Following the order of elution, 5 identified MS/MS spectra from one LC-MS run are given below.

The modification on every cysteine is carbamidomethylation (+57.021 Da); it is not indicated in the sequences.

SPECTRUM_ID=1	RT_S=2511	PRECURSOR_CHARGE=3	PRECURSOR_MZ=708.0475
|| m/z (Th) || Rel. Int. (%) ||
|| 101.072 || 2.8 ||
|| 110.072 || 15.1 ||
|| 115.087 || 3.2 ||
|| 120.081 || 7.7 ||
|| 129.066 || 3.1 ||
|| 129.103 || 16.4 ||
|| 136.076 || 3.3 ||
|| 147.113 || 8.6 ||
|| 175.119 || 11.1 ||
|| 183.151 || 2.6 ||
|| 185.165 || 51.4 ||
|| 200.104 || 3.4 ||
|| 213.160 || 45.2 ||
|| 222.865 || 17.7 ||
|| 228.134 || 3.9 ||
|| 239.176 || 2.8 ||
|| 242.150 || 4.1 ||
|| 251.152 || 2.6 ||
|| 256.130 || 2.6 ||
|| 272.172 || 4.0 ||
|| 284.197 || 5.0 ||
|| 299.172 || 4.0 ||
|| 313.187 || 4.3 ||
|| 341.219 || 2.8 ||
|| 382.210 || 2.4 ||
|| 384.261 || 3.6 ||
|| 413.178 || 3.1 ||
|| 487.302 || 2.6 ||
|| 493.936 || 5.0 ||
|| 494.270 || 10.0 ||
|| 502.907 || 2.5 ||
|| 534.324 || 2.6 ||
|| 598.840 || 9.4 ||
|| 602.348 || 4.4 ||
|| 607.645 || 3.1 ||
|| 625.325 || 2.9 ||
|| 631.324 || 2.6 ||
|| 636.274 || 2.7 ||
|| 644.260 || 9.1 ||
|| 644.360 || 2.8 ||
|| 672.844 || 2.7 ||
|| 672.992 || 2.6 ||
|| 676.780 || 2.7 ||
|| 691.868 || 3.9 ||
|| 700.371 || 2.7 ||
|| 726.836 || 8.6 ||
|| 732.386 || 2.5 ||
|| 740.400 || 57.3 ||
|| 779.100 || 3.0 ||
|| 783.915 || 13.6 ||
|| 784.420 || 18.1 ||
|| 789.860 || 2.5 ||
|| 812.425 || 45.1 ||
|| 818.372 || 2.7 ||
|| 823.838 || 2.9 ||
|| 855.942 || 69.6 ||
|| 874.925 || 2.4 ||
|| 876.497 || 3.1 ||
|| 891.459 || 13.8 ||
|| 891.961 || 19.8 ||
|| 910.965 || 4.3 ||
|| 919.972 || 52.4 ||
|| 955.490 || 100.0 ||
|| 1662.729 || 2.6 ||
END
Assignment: VLAGASGSPGEEVAIRPSTAPR
How sure: 0.99
Precursor error: +1.3 ppm; Matched intensity: 75%
Annotated peaks: [(955.490, "y20 2+"), (855.942, "y17 2+"), (740.400, "b9"), (919.972, "y19 2+"), (185.165, "a2"), (213.160, "b2"), (812.425, "y16 2+"), (891.961, "y18 2+ M+1"), (784.420, "y15 2+ M+1"), (891.459, "y18 2+"), (783.915, "y15 2+"), (175.119, "y1"), (598.840, "y11 2+"), (284.197, "b3"), (313.187, "internal-LAGA"), (910.965, "y19-H2O 2+"), (242.150, "internal-LAG"), (272.172, "y2"), (691.868, "y13 2+"), (200.104, "internal-AGA"), (129.066, "internal-AG"), (625.325, "b8-H2O"), (101.072, "internal-AG-CO"), (341.219, "b4"), (534.324, "y10 2+")]

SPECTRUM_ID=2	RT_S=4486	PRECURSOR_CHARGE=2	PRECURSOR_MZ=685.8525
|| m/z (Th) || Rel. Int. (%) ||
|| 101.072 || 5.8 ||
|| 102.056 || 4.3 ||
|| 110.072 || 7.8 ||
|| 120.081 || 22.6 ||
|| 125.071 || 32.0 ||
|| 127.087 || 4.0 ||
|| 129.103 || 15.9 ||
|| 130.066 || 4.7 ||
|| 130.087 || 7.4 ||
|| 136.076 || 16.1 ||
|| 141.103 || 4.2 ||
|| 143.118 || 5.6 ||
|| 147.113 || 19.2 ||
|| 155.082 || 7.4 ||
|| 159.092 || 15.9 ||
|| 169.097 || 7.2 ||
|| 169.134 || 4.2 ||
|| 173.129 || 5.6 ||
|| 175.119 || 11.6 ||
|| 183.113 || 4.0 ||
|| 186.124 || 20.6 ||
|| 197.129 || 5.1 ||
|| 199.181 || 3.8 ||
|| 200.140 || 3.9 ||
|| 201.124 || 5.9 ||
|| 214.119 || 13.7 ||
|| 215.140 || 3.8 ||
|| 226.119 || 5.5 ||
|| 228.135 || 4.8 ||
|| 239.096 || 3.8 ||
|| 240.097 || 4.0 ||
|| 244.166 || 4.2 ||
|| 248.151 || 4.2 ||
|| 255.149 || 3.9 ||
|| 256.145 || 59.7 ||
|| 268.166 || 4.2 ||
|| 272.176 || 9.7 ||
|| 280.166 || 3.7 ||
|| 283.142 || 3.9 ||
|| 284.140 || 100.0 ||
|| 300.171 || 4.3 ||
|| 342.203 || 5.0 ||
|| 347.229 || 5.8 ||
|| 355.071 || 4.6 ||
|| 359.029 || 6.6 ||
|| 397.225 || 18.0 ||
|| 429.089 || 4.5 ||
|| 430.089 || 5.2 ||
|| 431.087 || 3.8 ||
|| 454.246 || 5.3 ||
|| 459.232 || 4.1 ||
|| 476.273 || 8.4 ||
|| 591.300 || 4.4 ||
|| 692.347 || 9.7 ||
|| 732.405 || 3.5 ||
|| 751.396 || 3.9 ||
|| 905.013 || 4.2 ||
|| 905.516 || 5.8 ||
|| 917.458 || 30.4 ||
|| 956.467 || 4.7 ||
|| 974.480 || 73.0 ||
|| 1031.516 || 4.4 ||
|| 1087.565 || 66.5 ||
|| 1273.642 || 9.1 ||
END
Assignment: PWLGPQTDESIK
How sure: 0.99
Precursor error: +1.9 ppm; Matched intensity: 68%
Annotated peaks: [(284.140, "b2"), (974.480, "y9"), (1087.565, "y10"), (256.145, "a2"), (917.458, "y8"), (147.113, "y1"), (397.225, "b3"), (129.103, "y1-H2O"), (159.092, "imm(W)"), (692.347, "y6"), (272.176, "internal-WL-CO"), (1273.642, "y11"), (476.273, "y4"), (155.082, "internal-GP"), (130.087, "y1-NH3"), (201.124, "internal-SI"), (347.229, "y3"), (101.072, "imm(Q)"), (173.129, "internal-SI-CO"), (226.119, "internal-PQ"), (454.246, "b4"), (956.467, "y9-H2O"), (591.300, "y5"), (300.171, "internal-WL"), (102.056, "imm(E)"), (268.166, "internal-LGP"), (459.232, "y8 2+"), (127.087, "internal-GP-CO"), (183.113, "internal-SI-H2O"), (283.142, "internal-GPQ")]

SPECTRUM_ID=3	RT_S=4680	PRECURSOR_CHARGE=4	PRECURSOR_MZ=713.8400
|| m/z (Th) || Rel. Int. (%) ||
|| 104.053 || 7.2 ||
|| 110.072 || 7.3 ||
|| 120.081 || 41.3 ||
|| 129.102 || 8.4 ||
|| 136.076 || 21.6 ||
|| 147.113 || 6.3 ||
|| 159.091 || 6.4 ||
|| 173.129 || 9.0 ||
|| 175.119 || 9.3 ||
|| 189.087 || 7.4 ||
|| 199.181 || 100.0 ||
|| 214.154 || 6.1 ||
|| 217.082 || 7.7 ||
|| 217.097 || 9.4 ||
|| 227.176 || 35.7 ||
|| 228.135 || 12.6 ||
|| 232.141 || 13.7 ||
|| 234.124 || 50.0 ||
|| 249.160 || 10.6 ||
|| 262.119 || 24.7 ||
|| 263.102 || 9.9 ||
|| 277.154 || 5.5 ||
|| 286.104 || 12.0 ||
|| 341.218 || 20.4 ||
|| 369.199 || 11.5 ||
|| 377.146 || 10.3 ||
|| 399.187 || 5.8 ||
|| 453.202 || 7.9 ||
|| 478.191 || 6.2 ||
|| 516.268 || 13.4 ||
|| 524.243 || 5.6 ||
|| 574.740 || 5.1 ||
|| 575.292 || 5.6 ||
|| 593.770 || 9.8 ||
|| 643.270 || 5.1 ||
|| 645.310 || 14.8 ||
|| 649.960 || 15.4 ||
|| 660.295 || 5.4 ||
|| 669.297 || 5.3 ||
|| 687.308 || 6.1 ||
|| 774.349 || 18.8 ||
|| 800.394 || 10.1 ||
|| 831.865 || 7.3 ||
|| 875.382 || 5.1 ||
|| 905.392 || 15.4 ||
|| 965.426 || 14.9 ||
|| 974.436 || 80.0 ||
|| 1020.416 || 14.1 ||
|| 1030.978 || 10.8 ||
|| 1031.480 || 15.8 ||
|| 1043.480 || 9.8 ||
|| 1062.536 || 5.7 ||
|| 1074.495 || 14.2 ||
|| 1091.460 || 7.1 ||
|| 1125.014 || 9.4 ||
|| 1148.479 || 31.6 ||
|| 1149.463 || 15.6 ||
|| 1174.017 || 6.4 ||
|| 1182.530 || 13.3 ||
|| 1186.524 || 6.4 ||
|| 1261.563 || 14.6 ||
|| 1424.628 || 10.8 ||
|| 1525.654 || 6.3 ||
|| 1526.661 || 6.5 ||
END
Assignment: IINFDTSLPTSHTYLGADMEEFHGR picked at isotope +1
How sure: 0.90
Matched intensity: 83%
Annotated peaks: [(199.181, "a2"), (974.436, "y17 2+"), (234.124, "internal-NF-CO"), (120.081, "imm(F)"), (227.176, "b2"), (1148.479, "y10"), (262.119, "internal-NF"), (136.076, "imm(Y)"), (341.218, "b3"), (774.349, "y6"), (1031.480, "y18 2+ M+1"), (649.960, "y17 3+"), (905.392, "y7"), (965.426, "y17-H2O 2+"), (645.310, "y5"), (1261.563, "y11"), (1074.495, "y19 2+"), (1020.416, "y8"), (232.141, "y2"), (516.268, "y4"), (1182.530, "y21 2+"), (228.135, "internal-IN"), (369.199, "y3"), (1424.628, "y12"), (1030.978, "y18 2+"), (249.160, "internal-YL-CO"), (377.146, "internal-NFD"), (263.102, "internal-FD"), (1125.014, "y20 2+"), (175.119, "y1"), (453.202, "y7 2+"), (217.082, "internal-DT"), (189.087, "internal-TS"), (831.865, "y14 2+"), (110.072, "imm(H)"), (104.053, "imm(M)"), (1091.460, "y9"), (1174.017, "y21-NH3 2+"), (478.191, "internal-NFDT"), (687.308, "internal-PTSHTY"), (524.243, "internal-PTSHT"), (277.154, "internal-YL"), (875.382, "y15 2+"), (574.740, "y10 2+")]

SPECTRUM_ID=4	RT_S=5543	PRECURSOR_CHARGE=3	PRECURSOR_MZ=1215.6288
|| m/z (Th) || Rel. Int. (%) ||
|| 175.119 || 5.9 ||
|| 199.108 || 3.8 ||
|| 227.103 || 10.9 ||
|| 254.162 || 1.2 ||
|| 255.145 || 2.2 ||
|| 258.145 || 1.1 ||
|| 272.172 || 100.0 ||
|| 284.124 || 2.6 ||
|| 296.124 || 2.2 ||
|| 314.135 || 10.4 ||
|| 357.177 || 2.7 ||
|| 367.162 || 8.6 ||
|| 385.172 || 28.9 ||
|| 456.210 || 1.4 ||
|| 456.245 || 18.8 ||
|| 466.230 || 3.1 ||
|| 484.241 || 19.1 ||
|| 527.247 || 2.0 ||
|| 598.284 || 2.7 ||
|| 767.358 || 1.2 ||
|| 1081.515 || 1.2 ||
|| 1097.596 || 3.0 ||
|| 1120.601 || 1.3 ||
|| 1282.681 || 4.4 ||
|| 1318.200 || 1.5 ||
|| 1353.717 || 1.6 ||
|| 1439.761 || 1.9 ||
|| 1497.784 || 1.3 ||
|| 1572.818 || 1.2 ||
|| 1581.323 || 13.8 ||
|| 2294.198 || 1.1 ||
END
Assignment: PQ[Deamidated]SAVPADTAAAPEVGPVLRPLYMDVQATTPLDPR
How sure: 0.90
Precursor error: +2.5 ppm; Matched intensity: 98%
Annotated peaks: [(272.172, "y2"), (385.172, "b4"), (484.241, "b5"), (456.245, "a5"), (1581.323, "y30 2+"), (227.103, "b2"), (314.135, "b3"), (367.162, "b4-H2O"), (175.119, "y1"), (1282.681, "y23 2+"), (199.108, "a2"), (466.230, "b5-H2O"), (1097.596, "y10"), (357.177, "a4"), (284.124, "internal-PAD"), (296.124, "b3-H2O"), (255.145, "y2-NH3"), (527.247, "internal-PADTAA"), (1439.761, "y27 2+"), (1353.717, "y25 2+"), (1318.200, "y24 2+"), (456.210, "internal-PADTA"), (767.358, "b8"), (254.162, "y2-H2O"), (1572.818, "y30-NH3 2+"), (1081.515, "b12"), (258.145, "internal-SAV")]

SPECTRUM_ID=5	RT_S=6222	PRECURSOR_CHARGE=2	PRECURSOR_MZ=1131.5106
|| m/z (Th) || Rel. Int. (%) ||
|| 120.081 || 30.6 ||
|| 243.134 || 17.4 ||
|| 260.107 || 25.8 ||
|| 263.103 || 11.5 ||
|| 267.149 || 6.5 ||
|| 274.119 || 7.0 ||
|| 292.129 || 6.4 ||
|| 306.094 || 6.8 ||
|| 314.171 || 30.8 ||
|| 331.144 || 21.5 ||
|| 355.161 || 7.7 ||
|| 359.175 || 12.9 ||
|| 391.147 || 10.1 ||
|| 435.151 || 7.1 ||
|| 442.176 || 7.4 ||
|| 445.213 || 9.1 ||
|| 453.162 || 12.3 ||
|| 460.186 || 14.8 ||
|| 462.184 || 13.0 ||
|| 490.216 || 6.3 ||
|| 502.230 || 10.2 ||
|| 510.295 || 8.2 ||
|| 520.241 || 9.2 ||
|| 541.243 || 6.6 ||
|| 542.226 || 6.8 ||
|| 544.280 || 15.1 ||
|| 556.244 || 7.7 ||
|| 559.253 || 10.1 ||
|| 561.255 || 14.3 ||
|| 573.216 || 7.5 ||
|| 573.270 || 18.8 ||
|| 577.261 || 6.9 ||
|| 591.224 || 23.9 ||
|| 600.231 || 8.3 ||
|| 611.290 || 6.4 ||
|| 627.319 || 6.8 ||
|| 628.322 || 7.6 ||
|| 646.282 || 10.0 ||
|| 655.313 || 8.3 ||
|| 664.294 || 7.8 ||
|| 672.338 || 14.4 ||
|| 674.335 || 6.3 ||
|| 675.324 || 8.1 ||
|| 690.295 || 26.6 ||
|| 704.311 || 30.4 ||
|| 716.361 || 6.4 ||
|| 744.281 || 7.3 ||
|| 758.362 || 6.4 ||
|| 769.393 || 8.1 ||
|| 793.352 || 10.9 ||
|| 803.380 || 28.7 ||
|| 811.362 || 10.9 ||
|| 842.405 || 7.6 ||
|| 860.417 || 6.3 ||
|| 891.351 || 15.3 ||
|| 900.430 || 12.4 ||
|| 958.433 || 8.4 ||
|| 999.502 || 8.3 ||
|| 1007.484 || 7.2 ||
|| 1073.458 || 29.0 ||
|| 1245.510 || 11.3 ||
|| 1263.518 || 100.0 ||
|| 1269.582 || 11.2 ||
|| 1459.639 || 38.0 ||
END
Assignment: IEAMQMVPVPSSTFGSFFDGD
How sure: 0.99
Precursor error: +2.0 ppm; Matched intensity: 62%
Annotated peaks: [(1263.518, "y12"), (1459.639, "y14"), (314.171, "b3"), (120.081, "imm(F)"), (704.311, "b6"), (803.380, "b7"), (260.107, "internal-MQ"), (331.144, "internal-AMQ"), (573.270, "b5"), (243.134, "b2"), (891.351, "y8"), (460.186, "internal-EAMQ"), (462.184, "internal-AMQM"), (359.175, "internal-QMV"), (900.430, "b8"), (453.162, "y4"), (263.103, "internal-FD"), (1245.510, "y12-H2O"), (391.147, "internal-MQM"), (520.241, "internal-PSSTF"), (445.213, "b4"), (999.502, "b9"), (600.231, "y5"), (556.244, "b5-NH3"), (744.281, "y7"), (435.151, "y4-H2O"), (274.119, "internal-FGS-H2O"), (577.261, "internal-PSSTFG"), (306.094, "y3"), (292.129, "internal-FGS"), (490.216, "internal-MQMV")]

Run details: Species sampled: Homo sapiens. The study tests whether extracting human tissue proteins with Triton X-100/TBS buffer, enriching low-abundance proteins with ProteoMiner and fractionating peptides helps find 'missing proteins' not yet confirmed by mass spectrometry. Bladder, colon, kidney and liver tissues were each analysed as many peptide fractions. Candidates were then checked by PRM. Sample details: material: kidney tissue; method: LC-MS/MS, Q Exactive HF. MS2 fragmentation method: HCD.